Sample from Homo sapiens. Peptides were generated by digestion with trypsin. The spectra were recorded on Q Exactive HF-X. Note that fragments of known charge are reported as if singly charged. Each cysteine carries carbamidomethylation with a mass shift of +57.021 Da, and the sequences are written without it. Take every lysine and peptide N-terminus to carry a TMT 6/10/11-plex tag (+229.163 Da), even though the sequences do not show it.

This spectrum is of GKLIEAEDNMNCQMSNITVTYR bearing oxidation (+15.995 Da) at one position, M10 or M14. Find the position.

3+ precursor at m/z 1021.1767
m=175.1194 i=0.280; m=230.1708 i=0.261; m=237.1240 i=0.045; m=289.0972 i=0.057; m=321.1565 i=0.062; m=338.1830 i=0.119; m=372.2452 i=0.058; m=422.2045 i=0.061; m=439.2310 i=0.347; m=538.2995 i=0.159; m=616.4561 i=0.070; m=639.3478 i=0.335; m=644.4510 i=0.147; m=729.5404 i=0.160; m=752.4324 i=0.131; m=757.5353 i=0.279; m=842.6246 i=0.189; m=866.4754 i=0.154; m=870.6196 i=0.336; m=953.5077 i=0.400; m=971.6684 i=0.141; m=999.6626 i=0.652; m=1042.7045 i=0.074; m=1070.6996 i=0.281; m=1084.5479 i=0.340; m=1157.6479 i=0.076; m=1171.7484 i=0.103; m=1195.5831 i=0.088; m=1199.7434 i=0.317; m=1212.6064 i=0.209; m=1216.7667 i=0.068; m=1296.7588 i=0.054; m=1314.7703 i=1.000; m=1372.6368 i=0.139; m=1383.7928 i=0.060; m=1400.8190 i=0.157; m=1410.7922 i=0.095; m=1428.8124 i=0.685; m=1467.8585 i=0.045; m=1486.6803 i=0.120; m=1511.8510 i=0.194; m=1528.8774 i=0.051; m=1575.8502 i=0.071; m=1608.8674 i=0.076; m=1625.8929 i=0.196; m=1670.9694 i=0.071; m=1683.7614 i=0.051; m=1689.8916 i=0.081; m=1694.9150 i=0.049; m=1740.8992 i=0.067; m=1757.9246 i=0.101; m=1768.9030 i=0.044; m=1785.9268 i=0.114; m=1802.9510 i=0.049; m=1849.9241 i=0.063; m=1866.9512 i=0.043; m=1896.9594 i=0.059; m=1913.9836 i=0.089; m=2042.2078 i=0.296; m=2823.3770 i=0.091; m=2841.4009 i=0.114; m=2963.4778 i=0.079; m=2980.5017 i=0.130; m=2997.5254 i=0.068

When tested against y9 at 1084.5479, y10 at 1212.6064 and y11 at 1372.6368, the placement at M10 holds and the placement at M14 does not. The site is M10, that is, GKLIEAEDNM[+15.9949]NCQMSNITVTYR.

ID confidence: firm, 99%
Peak assignments:
175.1194 y1
230.1708 tag ion
289.0972 internal CQ
321.1565 y2-NH3
338.1830 y2
422.2045 y3-NH3
439.2310 y3
538.2995 y4
616.4561 a2
639.3478 y5
644.4510 b2
729.5404 a3
752.4324 y6
757.5353 b3
842.6246 a4
866.4754 y7
870.6196 b4
953.5077 y8
971.6684 a5
999.6626 b5
1042.7045 a6
1070.6996 b6
1084.5479 y9
1171.7484 a7
1195.5831 y10-NH3
1199.7434 b7
1212.6064 y10
1296.7588 b8-H2O
1314.7703 b8
1372.6368 y11
1400.8190 a9
1410.7922 b9-H2O
1428.8124 b9
1486.6803 y12
1511.8510 b10-CH4SO
1575.8502 b10
1625.8929 b11-CH4SO
1683.7614 y14-CH4SO
1689.8916 b11
1785.9268 b12-CH4SO
1849.9241 b12
1913.9836 b13-CH4SO